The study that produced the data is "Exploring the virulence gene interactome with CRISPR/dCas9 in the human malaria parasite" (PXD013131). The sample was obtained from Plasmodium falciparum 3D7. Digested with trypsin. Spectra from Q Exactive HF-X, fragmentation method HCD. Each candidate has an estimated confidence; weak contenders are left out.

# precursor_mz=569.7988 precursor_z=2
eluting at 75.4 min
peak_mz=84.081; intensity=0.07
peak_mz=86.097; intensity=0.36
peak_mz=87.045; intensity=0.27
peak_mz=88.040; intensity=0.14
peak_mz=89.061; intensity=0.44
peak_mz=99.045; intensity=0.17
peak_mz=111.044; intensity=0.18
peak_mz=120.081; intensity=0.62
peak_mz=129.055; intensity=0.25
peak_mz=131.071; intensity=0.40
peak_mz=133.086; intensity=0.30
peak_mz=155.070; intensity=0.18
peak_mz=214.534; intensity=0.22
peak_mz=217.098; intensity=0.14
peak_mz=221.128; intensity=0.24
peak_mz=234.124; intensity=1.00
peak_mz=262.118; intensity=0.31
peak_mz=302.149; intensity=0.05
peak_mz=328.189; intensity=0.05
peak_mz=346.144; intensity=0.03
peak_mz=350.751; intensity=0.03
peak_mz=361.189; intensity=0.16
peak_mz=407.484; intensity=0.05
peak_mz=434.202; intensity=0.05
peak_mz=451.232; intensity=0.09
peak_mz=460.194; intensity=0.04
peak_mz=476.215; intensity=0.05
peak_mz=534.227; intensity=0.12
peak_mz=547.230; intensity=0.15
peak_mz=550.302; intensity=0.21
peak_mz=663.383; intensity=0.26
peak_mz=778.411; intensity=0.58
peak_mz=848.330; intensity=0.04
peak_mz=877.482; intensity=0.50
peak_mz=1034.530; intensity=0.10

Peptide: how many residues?
Residues: 9.

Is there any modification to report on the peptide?
Nope.

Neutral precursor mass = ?
1137.583 Da = 2 × (m/z − 1.00728).

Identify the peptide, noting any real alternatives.
NFVDIVFER (0.99)

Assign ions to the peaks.
234.124: a2 | 120.081: immonium F | 778.411: y6 | 877.482: y7 | 86.097: immonium L/I | 262.118: b2 | 663.383: y5 | 550.302: y4 | 361.189: b3 | 88.040: immonium D | 451.232: y3 | 434.202: y3-NH3 | 476.215: b4 | 328.189: internal VDI

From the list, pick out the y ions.
y3, y4, y5, y6 and y7.

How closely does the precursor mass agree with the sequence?
Calculation gives m/z 569.7982, hence an error of +1.0 ppm.